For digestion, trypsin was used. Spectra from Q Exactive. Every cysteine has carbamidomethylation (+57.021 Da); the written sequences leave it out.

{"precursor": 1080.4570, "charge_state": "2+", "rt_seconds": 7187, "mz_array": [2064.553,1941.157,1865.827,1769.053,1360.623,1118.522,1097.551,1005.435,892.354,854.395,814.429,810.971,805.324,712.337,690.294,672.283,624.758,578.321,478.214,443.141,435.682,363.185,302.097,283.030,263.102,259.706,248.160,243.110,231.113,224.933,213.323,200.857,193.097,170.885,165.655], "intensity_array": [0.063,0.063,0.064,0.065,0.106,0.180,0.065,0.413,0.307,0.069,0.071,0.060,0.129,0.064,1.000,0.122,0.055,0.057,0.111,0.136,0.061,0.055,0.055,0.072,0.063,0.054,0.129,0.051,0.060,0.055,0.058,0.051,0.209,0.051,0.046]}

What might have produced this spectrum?
GYFDEGMNQILSDPDDDTK
Confidence: 99%

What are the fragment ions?
193.10: a2; 243.11: int(NQ); 248.16: y2; 263.10: int(FD); 302.10: int(DEG); 363.19: y3; 443.14: int(DPDD); 478.21: y4; 672.28: y6-H2O; 690.29: y6; 805.32: y7; 892.35: y8; 1005.44: y9; 1118.52: y10; 1360.62: y12

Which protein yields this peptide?
Epiplakin 1 (EPPK1, A0A671YTV5), residues 1691 to 1709.

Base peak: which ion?
The identity of the m/z 690.294 peak is y6: the last 6 residues (PDDDTK), charge 1+.